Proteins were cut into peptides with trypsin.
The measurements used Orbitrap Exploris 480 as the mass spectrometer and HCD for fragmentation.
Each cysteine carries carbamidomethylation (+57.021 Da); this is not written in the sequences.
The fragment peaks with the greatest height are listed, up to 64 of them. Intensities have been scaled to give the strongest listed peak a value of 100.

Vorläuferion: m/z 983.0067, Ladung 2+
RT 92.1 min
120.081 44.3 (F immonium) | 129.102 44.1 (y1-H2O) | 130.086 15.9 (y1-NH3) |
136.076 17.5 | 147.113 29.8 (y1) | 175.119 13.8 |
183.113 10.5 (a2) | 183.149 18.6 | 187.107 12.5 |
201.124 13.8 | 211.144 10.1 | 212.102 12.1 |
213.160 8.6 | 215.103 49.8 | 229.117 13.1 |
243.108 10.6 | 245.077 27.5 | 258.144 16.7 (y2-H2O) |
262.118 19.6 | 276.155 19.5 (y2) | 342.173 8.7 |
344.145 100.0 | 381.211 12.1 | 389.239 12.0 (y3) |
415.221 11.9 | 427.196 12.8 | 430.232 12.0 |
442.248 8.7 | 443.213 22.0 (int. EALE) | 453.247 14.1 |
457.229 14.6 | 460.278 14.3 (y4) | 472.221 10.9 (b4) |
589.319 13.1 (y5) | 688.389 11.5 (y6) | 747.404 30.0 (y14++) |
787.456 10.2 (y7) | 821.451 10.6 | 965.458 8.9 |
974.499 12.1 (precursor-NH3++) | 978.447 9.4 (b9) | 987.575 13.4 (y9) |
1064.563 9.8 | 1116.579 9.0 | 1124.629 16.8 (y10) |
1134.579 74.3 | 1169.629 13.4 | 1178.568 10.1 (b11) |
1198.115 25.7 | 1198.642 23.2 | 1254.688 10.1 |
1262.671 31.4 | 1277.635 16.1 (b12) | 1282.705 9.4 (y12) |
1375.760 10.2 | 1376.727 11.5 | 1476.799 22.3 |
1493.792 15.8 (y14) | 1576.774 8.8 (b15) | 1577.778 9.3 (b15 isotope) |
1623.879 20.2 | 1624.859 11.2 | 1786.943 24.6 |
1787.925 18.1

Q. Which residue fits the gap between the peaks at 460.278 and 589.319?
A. Gap of 129.041 observed, consistent with residue mass 129.043 for glutamate (E).

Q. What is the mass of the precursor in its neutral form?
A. 1963.999 Da, which is the difference m/z − 1.00728 multiplied by 2.

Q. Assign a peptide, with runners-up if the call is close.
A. (pyro)-QVFNPNSAHSIVVEALEK - 0.99

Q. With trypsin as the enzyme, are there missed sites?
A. No missed cleavages.